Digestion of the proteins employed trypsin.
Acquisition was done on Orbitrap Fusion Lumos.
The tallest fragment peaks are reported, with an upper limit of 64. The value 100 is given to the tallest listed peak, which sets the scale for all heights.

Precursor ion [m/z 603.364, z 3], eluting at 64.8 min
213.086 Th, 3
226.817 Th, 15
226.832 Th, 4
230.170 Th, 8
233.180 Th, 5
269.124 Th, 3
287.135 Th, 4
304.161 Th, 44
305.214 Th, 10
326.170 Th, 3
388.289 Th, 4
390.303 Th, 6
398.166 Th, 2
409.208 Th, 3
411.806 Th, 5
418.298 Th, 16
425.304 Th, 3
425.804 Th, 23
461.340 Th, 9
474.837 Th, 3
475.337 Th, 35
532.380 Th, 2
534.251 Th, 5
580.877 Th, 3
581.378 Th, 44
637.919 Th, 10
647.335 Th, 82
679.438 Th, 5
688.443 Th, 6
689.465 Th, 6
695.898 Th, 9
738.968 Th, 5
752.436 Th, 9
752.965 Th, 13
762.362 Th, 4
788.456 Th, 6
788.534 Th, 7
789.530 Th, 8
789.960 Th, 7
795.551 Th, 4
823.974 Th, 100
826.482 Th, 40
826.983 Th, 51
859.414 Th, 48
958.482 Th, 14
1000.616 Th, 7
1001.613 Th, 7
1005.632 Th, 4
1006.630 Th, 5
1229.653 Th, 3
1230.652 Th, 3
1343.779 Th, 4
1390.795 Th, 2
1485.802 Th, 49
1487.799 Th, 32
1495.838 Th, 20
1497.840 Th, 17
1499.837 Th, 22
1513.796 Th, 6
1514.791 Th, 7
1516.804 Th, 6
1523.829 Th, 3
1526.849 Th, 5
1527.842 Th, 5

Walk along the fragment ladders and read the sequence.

The precursor at m/z 603.364, charge 3+, has a neutral mass of 1807.070 Da.

Stepping through the y ions from the C-terminus, beginning from water plus a proton (19.018):
y2 304.161: +285.143 = a gap that may be E + R, or V + W (this step gives no order)
y4 534.251: +230.090 = a gap that may be E + T, or M + V (this step gives no order)
y5 647.335: +113.084 = L/I
y6 762.362: +115.027 = D
y7 859.414: +97.052 = P
y8 958.482: +99.068 = V
y9 1390.795: +432.313 = K(+304.21)
From the last y ion to the intact peptide (MH+): 417.28 = L/I with the terminal +304.21

So far the sequence reads [TMTpro]-LK[TMTpro]VPDL[230.090 Da][285.143 Da], with masses in place of the unread parts. L is written for L/I.

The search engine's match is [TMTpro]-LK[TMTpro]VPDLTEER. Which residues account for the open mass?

230.090 = TE (calculated 230.090)
285.143 = ER (calculated 285.144)
Whole peptide: calculated 1807.070 Da, measured 1807.070.

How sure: firm, 99%
Labelled peaks:
647.335	y5
859.414	y7
304.161	y2
581.378	b5++
475.337	b3++
425.804	b2++
418.298	b1
958.482	y8
752.965	b8++
637.919	b6++
305.214	cleaved tag
695.898	y9++
390.303	a1
688.443	b7++
534.251	y4
679.438	b7-H2O++
762.362	y6
287.135	y2-NH3
213.086	internal-PD
326.170	internal-PDL
1390.795	y9
532.380	internal-K[TMTpro]V